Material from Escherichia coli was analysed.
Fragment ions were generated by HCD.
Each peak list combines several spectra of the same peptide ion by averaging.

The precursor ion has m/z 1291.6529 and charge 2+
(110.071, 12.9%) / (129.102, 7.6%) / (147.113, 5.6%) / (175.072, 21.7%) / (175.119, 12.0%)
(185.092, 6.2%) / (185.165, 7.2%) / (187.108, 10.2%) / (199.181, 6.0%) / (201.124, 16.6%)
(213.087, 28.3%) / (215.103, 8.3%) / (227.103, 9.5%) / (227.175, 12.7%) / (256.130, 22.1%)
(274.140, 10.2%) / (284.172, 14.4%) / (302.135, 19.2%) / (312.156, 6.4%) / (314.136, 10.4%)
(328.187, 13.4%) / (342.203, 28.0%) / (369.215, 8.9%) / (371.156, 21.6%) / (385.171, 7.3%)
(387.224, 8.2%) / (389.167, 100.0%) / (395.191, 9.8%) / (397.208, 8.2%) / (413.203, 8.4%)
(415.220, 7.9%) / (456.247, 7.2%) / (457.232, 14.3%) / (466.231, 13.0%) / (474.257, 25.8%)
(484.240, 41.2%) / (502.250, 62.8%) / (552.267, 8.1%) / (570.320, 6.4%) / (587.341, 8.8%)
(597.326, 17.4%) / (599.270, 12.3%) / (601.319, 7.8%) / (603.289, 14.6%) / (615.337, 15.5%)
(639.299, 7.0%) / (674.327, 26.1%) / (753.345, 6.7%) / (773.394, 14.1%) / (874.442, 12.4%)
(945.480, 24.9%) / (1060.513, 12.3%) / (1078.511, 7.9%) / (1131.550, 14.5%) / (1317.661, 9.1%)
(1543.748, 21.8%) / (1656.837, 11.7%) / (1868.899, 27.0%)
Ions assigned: 147.11 (y1), 284.17 (y2), 603.29 (y4), 674.33 (y5), 773.39 (y6), 874.44 (y7), 945.48 (y8), 1060.51 (y9), 1131.55 (y10), 1543.75 (y14), 1656.84 (y15), 1868.90 (y17), 175.07 (b2), 274.14 (b3), 389.17 (b4), 502.25 (b5), 615.34 (b6), 129.10 (y1-H2O), 256.13 (b3-H2O), 371.16 (b4-H2O), 484.24 (b5-H2O), 597.33 (b6-H2O), 474.26 (a5), 587.34 (a6), 185.09 (internal PD-CO), 187.11 (internal SV), 199.18 (internal IL-CO), 201.12 (internal TV), 213.09 (internal PD), 215.10 (internal VD), 227.10 (internal PE), 227.18 (internal IL), 302.14 (internal SVD), 312.16 (internal VPD), 314.14 (internal PES), 328.19 (internal VDI), 342.20 (internal DIL), 413.20 (internal PESV), 415.22 (internal SVDI), 552.27 (internal PDLPE), 599.27 (internal PESVAD), 639.30 (internal PDLPES), 110.07 (Imm-H)
Suggested sequence: SSVDILVPDLPESVADATVATW(diox)HK (98%)
PTMs: dioxidation on W22
Elemental formula: C114H180N28O40
Bond coverage: 17 of 23
Residues whose order the peaks leave open: P8-D9, P11-V14, T21-W22